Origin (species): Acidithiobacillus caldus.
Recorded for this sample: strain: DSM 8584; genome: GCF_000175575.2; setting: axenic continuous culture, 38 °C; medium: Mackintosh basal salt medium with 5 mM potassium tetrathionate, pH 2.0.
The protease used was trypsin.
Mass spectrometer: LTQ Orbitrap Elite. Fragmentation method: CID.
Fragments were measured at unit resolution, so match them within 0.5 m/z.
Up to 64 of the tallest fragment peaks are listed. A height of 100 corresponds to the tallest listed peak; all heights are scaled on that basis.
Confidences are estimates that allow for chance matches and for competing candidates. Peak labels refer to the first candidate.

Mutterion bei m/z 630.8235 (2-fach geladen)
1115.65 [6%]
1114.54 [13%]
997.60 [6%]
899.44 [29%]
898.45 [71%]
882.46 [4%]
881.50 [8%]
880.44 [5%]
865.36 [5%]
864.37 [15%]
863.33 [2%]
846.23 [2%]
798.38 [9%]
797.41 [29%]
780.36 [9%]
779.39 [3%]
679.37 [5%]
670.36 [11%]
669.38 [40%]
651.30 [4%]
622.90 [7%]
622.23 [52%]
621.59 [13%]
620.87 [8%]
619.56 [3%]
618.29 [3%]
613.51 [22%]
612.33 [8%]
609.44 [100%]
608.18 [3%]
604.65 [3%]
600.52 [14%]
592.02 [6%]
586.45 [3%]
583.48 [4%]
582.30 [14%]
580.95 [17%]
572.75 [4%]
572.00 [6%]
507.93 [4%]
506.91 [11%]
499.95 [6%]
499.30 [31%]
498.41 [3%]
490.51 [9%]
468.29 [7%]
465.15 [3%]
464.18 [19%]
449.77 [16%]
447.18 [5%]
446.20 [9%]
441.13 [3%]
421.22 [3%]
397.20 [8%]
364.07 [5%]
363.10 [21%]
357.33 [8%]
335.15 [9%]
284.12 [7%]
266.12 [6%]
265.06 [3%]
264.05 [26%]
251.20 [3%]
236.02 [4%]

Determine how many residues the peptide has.
It contains 11 residues.

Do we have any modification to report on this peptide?
Yes, the peptide has carbamylation on the N-terminus.

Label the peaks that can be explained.
236.02 (a2), 264.05 (b2), 266.12 (y2-H2O), 284.12 (y2), 335.15 (a3), 363.10 (b3), 364.07 (b3 isotope), 397.20 (y3), 446.20 (b4-H2O), 449.77 (y8++), 464.18 (b4), 465.15 (b4 isotope), 468.29 (y4), 499.30 (y9++), 580.95 (y10++), 582.30 (y5), 583.48 (y5 isotope), 622.23 (parent-H2O++), 669.38 (y6), 670.36 (y6 isotope), 679.37 (b6), 779.39 (y7-H2O), 780.36 (y7-NH3), 797.41 (y7), 798.38 (y7 isotope), 864.37 (b8), 865.36 (b8 isotope), 880.44 (y8-H2O), 881.50 (y8-NH3), 882.46 (y8-NH3 isotope), 898.45 (y8), 899.44 (y8 isotope), 997.60 (y9), 1114.54 (b10), 1115.65 (b10 isotope)

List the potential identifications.
(+43.01)-GYVTQSNALHK (confidence 0.90)

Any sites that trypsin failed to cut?
The peptide contains none.

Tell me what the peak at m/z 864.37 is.
m/z 864.37 represents b8, namely the first 8 residues (GYVTQSNA), charge 1+.

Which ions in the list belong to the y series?
y2, y3, y4, y5, y6, y7, y8, y9 and y10.